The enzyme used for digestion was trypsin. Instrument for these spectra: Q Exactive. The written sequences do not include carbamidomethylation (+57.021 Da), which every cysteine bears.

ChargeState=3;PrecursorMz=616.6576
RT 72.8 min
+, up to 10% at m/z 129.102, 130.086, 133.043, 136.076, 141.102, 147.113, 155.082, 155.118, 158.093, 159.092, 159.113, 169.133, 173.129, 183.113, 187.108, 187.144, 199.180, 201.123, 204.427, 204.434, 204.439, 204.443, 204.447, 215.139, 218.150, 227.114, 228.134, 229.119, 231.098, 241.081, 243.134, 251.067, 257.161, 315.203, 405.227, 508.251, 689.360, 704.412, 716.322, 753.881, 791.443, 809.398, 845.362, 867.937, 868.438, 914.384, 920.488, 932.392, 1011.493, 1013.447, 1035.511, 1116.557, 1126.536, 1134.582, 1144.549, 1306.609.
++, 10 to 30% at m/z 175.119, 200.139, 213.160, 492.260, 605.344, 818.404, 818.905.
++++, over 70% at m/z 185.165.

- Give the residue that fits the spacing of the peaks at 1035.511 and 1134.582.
  Delta = 99.071; match: valine (V) (residue mass 99.068).

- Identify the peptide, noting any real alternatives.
  #1 LVEESRVDESVLSMVR | 99%

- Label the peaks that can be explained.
  158.093 -> y1-NH3, 159.113 -> internal-SV-CO, 173.129 -> internal-LS-CO, 175.119 -> y1, 183.113 -> internal-LS-H2O, 185.165 -> a2, 187.108 -> internal-SV, 201.123 -> internal-LS, 213.160 -> b2, 229.119 -> internal-VE, 257.161 -> y2-NH3, 405.227 -> y3, 492.260 -> y4, 605.344 -> y5, 689.360 -> y12^2, 704.412 -> y6, 753.881 -> y13^2, 791.443 -> y7, 809.398 -> y14-H2O^2, 818.404 -> y14^2, 818.905 -> y14^2 isotope, 867.937 -> y15^2, 868.438 -> y15^2 isotope, 920.488 -> y8, 1035.511 -> y9, 1116.557 -> a10, 1126.536 -> b10-H2O, 1134.582 -> y10, 1144.549 -> b10

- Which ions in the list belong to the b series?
  b2 and b10.

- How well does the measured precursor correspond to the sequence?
  From the calculated m/z, 616.6559, an error of +2.8 ppm follows.

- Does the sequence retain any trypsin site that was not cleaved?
  1 in total, after R6.

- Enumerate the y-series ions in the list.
  y1, y3, y4, y5, y6, y7, y8, y9, y10, y12, y13, y14 and y15.